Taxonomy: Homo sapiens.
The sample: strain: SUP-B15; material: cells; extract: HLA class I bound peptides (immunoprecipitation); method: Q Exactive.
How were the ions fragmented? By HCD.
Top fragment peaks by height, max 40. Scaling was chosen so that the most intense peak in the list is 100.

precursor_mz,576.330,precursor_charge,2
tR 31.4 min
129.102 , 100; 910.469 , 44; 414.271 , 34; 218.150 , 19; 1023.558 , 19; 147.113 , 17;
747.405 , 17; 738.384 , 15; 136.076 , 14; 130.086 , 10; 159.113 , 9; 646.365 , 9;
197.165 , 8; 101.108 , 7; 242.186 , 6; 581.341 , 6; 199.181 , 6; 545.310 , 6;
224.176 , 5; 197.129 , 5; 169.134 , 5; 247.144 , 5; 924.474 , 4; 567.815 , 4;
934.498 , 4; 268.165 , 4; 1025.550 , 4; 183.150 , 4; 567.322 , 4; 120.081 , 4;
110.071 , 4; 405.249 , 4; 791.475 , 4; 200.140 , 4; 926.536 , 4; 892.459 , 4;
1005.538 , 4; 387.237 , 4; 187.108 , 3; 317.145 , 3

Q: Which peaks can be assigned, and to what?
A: 101.11 [a1+] | 129.10 [y1-H2O+] | 130.09 [y1-NH3+] | 136.08 [imm. Y] | 147.11 [y1+] | 169.13 [internal PV-CO] | 197.13 [internal PV] | 200.14 [y2-H2O+] | 218.15 [y2+] | 224.18 [b2-H2O+] | 242.19 [b2+] | 268.17 [internal PVA] | 387.24 [b3-H2O+] | 405.25 [b3+] | 414.27 [y4+] | 545.31 [y5+] | 567.32 [parent-H2O++] | 567.82 [parent-NH3++] | 646.37 [y6+] | 738.38 [b6+] | 747.41 [y7+] | 892.46 [y8-H2O+] | 910.47 [y8+] | 934.50 [b8+] | 1005.54 [b9+] | 1023.56 [y9+]

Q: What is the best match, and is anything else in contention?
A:
  KLYTTMPVAK | 99%

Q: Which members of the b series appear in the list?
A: b2, b3, b6, b8 and b9.

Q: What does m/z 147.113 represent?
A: The ion at m/z 147.113 is y1+, corresponding to the last residue (K), charge 1+.